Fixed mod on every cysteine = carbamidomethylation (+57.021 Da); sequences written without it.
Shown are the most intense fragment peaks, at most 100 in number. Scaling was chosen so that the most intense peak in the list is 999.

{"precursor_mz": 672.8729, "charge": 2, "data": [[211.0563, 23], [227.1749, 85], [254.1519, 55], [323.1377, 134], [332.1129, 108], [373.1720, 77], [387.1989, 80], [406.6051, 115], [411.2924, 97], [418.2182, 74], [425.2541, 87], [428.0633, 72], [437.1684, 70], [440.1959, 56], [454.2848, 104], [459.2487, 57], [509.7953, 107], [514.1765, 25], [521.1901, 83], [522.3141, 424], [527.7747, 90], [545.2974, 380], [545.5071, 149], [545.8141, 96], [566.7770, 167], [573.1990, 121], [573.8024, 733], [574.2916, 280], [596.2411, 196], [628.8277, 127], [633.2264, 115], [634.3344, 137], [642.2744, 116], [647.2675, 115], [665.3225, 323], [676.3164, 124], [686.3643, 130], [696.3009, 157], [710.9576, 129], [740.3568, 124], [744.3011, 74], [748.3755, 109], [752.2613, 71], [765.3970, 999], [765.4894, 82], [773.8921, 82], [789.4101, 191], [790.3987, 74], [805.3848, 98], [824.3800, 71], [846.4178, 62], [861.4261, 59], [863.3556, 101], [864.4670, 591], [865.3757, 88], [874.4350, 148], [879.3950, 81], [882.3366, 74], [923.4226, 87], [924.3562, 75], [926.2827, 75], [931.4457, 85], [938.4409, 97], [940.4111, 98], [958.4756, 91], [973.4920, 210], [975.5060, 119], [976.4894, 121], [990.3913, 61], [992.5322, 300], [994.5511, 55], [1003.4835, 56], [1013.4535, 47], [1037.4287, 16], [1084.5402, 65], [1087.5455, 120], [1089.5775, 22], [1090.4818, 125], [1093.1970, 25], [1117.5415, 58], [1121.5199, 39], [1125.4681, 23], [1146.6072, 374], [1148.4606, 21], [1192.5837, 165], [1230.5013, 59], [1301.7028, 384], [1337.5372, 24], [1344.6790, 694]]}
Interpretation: VVGPQVNEPHIR (99%)
PTMs: none; Backbone bonds with an ion: 7 of 11; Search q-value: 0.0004; From protein: Collagen alpha-1(VI) chain (Col6a1, Q04857); Protein positions: 970-981; Taxon: Mus musculus; Termini: one end was not made by the enzyme; Residues the ladder does not order: N7-E8, H10-R12
Ions assigned: 254.15 [internal VGP], 425.25 [y3], 522.31 [y4], 545.30 [y9^2], 573.80 [y10^2], 634.33 [y5-17], 665.32 [internal PQVNEP], 748.38 [y6-17], 765.40 [y6], 864.47 [y7], 975.51 [y8-17], 992.53 [y8], 1089.58 [y9], 1146.61 [y10]

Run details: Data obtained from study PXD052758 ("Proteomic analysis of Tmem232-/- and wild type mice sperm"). Biological source: Mus musculus. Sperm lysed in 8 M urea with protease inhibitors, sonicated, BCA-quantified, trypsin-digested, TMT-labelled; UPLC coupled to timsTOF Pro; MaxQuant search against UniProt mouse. Experimental condition: material: sperm from caudal epididymis; time: 8 weeks old; multiplexed genotypes: Tmem232 knockout and wild type. Digestion was done with trypsin. The spectra were recorded on timsTOF Pro. Fragments with a clear isotope pattern were recalculated as singly charged ions.